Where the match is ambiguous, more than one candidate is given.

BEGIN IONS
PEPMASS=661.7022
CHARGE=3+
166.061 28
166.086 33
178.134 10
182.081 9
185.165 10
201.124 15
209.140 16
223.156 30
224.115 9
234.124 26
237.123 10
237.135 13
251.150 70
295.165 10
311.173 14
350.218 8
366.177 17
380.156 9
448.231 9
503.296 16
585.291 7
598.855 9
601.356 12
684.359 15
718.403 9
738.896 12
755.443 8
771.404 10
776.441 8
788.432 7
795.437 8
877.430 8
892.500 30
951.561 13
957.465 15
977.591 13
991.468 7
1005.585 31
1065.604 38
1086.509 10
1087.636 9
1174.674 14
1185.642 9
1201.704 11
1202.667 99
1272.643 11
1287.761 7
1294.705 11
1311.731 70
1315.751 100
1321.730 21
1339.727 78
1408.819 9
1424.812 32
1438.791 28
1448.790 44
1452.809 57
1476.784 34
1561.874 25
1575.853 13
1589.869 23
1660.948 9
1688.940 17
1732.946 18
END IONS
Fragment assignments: y_1 +Y (182.081), y_2 +I (295.165), y_15 (1732.946), b_2 +LH (251.150), b_3 +D (366.177), b_8 (892.500), b_9 +L (1005.585), b_9++ (503.296), b_11 +PV (1201.704), b_11++ (601.356), b_12 +N (1315.751), b_13 +H (1452.809), b_14 +H (1589.869), b_14++ (795.437), b_15 +V (1688.940), a_2 (223.156), a_9 (977.591), a_12 (1287.761), a_13 (1424.812), a_14 (1561.874), a_15 (1660.948), internal-PVN (311.173), internal-HVI (350.218), internal-PVNH (448.231), internal-PVNHH (585.291), internal-PVNHHV (684.359)
Shortlist:
#1 LHDIVRGTLPVNHHVIY | 99%
Modifications: none
Elemental formula: C91H143N27O23
Theoretical neutral mass: 1982.0850 Da
Mass error: -0.1 ppm
Matched intensity: 43%
Neutral mass: 1982.085 Da
Stretches of unproven order: L1-H2, I4-T8, P10-V11

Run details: organism=Caenorhabditis elegans. Meiotic nuclei isolated from young adults; anti-HA immunoprecipitation of SYP-4::HA, SDS-PAGE, in-gel trypsin or chymotrypsin digestion; nanoLC C18 (HSS T3) coupled to Orbitrap Fusion Lumos, positive mode, data-dependent MS/MS; Mascot search with phospho (STY). Sample conditions: strain: syp-4::ha(ie29); gfp::cosa-1(meIs8); genotype: HA-tagged SYP-4, GFP-tagged COSA-1; material: meiotic nuclei from germline; time: young adult (48 hours after L1); medium: peptone-enriched nematode growth medium with E. coli OP50; treatment: bait: anti-HA antibody (SYP-4::HA); extract: anti-HA immunoprecipitation, in-gel digestion. The proteins had been digested by chymotrypsin.